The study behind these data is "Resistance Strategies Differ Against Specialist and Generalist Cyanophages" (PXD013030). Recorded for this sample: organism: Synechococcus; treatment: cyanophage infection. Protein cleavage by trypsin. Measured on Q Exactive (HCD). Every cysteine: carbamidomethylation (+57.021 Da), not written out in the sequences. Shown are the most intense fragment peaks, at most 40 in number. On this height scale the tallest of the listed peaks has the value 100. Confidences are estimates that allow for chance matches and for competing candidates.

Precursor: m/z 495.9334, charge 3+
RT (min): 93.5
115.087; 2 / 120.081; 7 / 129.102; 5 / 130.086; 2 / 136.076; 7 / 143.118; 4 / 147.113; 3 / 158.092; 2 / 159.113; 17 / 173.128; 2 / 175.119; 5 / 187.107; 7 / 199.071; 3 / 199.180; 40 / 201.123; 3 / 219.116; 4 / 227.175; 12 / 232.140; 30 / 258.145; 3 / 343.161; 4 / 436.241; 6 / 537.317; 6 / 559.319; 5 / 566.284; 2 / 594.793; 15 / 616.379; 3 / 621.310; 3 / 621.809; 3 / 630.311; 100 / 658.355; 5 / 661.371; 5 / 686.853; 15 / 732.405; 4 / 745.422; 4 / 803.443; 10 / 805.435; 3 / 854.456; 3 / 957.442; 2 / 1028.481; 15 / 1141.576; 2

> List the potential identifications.
- IIAGMEGRPLTDGR (prob. 0.99)

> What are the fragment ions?
158.092: y1-NH3 | 175.119: y1 | 199.180: a2 | 227.175: b2 | 232.140: y2 | 436.241: y8++ | 566.284: y10++ | 594.793: y11++ | 621.310: y12-H2O++ | 621.809: y12-H2O++ isotope | 630.311: y12++ | 658.355: y6 | 686.853: y13++ | 854.456: y8-NH3

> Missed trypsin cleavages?
Missed cleavages: none.

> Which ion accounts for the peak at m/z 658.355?
mz=658.355; ion=y6; description=the last 6 residues (PLTDGR), charge 1+